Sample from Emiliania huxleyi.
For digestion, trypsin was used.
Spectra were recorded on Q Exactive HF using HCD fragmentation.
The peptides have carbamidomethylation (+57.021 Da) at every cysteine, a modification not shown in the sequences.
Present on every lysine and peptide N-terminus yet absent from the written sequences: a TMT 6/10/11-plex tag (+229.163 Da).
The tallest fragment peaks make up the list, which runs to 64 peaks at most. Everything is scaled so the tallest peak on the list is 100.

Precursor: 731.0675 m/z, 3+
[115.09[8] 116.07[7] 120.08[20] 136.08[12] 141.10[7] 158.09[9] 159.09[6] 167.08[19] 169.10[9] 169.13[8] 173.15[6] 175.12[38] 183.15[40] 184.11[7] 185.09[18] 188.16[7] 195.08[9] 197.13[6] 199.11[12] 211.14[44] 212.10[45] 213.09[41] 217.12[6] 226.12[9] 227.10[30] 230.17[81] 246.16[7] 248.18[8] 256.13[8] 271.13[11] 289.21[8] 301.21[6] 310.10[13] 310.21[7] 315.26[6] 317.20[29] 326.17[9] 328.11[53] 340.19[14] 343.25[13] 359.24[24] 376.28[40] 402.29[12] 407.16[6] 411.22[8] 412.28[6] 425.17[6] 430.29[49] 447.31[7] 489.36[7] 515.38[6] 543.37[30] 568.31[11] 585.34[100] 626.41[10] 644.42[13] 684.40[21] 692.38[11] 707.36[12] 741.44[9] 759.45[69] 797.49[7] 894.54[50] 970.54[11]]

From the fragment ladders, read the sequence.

The precursor appears at m/z 731.0675 with charge 3+; its neutral mass is 2190.181 Da.

We read the y series from the C-terminus, starting from water plus a proton (19.018):
y1 175.12: +156.10 = R
y2 246.16: +71.04 = A
y3 359.24: +113.08 = L/I
y5 585.34: +226.10 = a gap consistent with E + P
y6 684.40: +99.06 = V
y7 797.49: +113.09 = L/I
y8 894.54: +97.05 = P
From the end of the y ladder to the whole peptide (MH+): 1296.65 = a gap, not read here

b fragments, read from the N-terminus, starting with one proton (1.007):
b1 317.20: +316.19 = S with the terminal +229.16
b2 430.29: +113.09 = L/I
b3 543.37: +113.08 = L/I
b4 644.42: +101.05 = T
b5 759.45: +115.03 = D
b7 970.54: +211.09 = a gap consistent with N + P

b 970.54 plus y 894.54 differs from the neutral mass plus two protons by 327.12 = a gap, not read here

The steps fix SLLTD<211.09><327.12>PLV<226.10>LAR, where a mass stands for residues that they leave open. L = Leu or Ile.

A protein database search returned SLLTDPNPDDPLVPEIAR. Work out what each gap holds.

PN accounts for the 211.09 gap (calc. 211.096).
PDD accounts for the 327.12 gap (calc. 327.107).
PE accounts for the 226.10 gap (calc. 226.095).
The whole peptide comes to 2190.174 Da, against 2190.181 measured.

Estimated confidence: high
Peak assignments: 175.12: y1 | 246.16: y2 | 359.24: y3 | 585.34: y5 | 684.40: y6 | 797.49: y7 | 894.54: y8 | 317.20: b1 | 430.29: b2 | 543.37: b3 | 644.42: b4 | 759.45: b5 | 970.54: b7 | 158.09: y1-NH3 | 568.31: y5-NH3 | 412.28: b2-H2O | 626.41: b4-H2O | 741.44: b5-H2O | 289.21: a1 | 402.29: a2 | 515.38: a3 | 169.13: int(VP-CO) | 183.15: int(PL-CO) | 184.11: int(PN-CO) | 185.09: int(DP-CO) | 197.13: int(VP) | 199.11: int(PE-CO) | 211.14: int(PL) | 212.10: int(PN) | 213.09: int(DP) | 227.10: int(PE) | 310.21: int(PLV) | 326.17: int(DPL) | 328.11: int(PDD) | 340.19: int(PEI) | 411.22: int(PEIA) | 425.17: int(PDDP) | 230.17: whole tag